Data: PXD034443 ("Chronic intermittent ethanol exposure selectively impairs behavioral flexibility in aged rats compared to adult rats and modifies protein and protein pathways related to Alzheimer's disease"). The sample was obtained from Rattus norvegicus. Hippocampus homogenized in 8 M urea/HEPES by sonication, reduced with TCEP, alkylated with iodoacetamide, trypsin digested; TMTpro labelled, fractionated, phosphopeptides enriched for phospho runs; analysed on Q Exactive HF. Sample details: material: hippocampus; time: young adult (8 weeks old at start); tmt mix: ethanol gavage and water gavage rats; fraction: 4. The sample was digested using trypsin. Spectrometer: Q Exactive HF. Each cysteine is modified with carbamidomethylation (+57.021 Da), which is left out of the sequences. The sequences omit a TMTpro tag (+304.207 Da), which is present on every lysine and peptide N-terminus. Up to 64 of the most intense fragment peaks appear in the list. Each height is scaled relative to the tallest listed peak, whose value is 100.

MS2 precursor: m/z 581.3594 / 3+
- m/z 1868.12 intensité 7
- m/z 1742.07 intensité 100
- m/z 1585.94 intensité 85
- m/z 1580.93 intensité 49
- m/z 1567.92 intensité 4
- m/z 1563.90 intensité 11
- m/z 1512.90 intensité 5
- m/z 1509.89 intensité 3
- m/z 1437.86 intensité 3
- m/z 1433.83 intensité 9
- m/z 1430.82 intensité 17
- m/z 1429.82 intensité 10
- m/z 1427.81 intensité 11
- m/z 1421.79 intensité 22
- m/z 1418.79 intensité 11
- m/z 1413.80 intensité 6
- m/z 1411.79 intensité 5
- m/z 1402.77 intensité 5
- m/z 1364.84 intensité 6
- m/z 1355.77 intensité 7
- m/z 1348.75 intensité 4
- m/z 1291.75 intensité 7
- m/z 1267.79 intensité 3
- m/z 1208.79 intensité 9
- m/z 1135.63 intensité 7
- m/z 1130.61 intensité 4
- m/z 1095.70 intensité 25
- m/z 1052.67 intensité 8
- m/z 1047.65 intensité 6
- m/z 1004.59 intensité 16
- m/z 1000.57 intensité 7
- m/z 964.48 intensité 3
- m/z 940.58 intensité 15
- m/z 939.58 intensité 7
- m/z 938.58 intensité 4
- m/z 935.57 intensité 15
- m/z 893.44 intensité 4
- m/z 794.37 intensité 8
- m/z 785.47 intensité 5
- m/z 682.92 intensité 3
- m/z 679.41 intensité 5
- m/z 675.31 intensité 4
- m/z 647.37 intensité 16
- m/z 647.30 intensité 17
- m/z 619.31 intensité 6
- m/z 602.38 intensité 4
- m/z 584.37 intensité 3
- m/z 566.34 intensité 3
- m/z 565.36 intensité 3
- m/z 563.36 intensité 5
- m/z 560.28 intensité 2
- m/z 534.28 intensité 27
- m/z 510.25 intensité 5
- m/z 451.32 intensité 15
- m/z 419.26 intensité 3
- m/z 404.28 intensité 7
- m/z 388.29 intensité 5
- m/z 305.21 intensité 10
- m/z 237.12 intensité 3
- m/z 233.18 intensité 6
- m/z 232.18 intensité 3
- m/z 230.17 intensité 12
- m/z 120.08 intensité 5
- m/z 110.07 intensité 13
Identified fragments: y1 +K (451.32); y2 +D (566.34); y4 +PK (1095.70); y5 +I (1208.79); b1 +N (419.26); b2 +D (534.28); b3 +I (647.37); b6 +PKD (1291.75); p (1742.07); tag ion (305.21)
Assignment: NDIPKDK [90%]
Modifications: only the fixed ones
Elemental formula: C59[13C]21H135N13[15N]6O22
Calculated mass: 1741.0556 Da
Mass error: +0.5 ppm
Explained intensity: 30%
Protein: Lactoylglutathione lyase (Glo1, Q6P7Q4)
Location: 79-85